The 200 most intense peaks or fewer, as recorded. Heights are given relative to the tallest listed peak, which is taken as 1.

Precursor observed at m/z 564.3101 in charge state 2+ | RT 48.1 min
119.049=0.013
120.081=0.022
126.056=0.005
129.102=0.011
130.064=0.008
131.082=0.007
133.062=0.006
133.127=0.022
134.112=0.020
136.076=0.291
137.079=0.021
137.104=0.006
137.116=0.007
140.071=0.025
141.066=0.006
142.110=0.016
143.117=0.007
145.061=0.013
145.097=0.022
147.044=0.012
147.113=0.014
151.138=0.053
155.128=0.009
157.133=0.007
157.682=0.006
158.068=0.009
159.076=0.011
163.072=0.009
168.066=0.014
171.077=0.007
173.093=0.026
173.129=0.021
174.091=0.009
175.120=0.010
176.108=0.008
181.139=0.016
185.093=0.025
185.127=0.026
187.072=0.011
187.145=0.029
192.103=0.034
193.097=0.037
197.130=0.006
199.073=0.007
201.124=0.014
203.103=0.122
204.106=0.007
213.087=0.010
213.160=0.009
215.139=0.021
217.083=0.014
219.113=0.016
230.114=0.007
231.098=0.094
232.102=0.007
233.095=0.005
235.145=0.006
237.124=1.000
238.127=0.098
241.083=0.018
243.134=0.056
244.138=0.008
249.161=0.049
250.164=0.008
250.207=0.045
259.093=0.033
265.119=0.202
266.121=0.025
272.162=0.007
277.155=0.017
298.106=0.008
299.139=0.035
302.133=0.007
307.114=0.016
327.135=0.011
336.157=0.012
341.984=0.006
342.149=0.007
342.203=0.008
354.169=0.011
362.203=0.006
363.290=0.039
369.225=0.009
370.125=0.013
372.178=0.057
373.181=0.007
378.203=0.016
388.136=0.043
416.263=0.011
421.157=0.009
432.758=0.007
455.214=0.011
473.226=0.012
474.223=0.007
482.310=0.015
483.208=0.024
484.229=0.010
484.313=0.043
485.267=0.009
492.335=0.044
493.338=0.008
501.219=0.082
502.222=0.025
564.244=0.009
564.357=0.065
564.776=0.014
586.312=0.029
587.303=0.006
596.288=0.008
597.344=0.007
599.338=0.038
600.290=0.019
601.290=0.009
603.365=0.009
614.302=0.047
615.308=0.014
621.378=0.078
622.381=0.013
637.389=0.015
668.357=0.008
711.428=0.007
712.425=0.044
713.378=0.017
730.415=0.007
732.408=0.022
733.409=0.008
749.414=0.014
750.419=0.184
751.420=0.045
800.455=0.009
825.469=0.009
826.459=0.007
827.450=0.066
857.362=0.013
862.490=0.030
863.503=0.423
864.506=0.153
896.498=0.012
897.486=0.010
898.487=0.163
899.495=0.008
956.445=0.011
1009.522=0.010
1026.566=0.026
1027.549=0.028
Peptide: TYLEEELVK[Label:2H(4)]
Confidence: 0.99
Modifications: a SILAC label on K9
Elemental formula: C51H78[2H]4N10O18
Error: -0.3 ppm
Share of listed intensity explained: 66%
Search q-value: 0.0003
From protein: Inositol-trisphosphate 3-kinase C (ITPKC, Q96DU7)
Location: 491-499
Species: Homo sapiens
Observed mass: 1126.606 Da
Assignments:
mz,ion
133.127,y1-18
134.112,y1-17
136.076,imm(Y)
137.079,imm(Y) isotope
151.138,y1
213.160,internal LV
215.139,internal LE-28
231.098,internal EE-28
232.102,internal EE-28 isotope
237.124,a2
238.127,a2 isotope
241.083,internal EE-18
243.134,internal LE
244.138,internal LE isotope
249.161,internal YL-28
250.164,internal YL-28 isotope
250.207,y2
259.093,internal EE
265.119,b2
266.121,b2 isotope
277.155,internal YL
342.203,internal ELV
354.169,internal LEE-18
363.290,y3
370.125,internal EEE-18
372.178,internal LEE
373.181,internal LEE isotope
378.203,b3
388.136,internal EEE
492.335,y4
493.338,y4 isotope
501.219,internal LEEE
502.222,internal LEEE isotope
603.365,y5-18
621.378,y5
622.381,y5 isotope
732.408,y6-18
733.409,y6-18 isotope
750.419,y6
751.420,y6 isotope
863.503,y7
864.506,y7 isotope
1026.566,y8

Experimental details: The biological material was derived from Homo sapiens. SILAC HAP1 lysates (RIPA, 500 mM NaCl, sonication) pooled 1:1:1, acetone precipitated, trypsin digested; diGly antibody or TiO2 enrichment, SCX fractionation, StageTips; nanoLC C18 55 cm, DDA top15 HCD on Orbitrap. Conditions of this sample: strain: HAP1; material: cells; dose: 5 µM; time: 4 hours; extract: diGly (ubiquitin remnant) peptide enrichment. Protein digestion was performed with trypsin. Precursors were fragmented using HCD; instrument: Q Exactive Plus.